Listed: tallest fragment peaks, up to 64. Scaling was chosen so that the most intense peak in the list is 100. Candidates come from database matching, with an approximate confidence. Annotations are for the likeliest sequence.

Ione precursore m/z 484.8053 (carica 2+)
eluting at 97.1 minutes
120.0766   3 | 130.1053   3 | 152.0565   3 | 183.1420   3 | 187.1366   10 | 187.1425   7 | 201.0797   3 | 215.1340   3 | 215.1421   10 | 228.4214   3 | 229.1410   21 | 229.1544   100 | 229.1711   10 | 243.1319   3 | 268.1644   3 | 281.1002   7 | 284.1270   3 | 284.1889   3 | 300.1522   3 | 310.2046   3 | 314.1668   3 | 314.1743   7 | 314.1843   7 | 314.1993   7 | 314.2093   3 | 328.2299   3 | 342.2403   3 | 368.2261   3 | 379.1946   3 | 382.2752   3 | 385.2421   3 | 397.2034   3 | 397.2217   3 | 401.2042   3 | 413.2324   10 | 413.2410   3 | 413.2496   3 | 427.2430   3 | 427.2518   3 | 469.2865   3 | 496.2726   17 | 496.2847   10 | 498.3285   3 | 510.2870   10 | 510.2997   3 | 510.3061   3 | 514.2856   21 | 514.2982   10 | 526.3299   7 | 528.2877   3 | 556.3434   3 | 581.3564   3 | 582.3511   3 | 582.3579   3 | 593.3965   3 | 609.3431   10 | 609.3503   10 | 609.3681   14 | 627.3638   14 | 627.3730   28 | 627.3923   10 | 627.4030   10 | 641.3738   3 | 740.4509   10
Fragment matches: y2 +PL 229.15, y3 +I 342.24, b2 +TL 215.14, b3 +V 314.21, b4 +A 385.24, b5 +E 514.29, b6 +L 627.37, b7 +I 740.45, b5-H2O 496.27, b6-H2O 609.37, a2 187.14, int EL 243.13, int LVAE 413.24
Call: TLVAELIPL
P(correct): 0.99
PTMs: none
Monoisotopic mass: 967.5954 Da
Precursor error: +0.7 ppm
Share of listed intensity explained: 44%
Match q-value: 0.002
Species: Chlamydomonas reinhardtii
Measured neutral mass: 967.596 Da
Termini: one end was not made by the enzyme

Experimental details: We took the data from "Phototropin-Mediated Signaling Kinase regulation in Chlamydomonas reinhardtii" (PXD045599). The sample was taken from Chlamydomonas reinhardtii. Cell lysis, methanol-chloroform precipitation, trypsin digestion, C18 cleanup, Fe-IMAC phosphopeptide enrichment, nanoUPLC C18 separation, TripleTOF 5600, label-free. Digested with trypsin. Instrument for these spectra: TripleTOF 5600.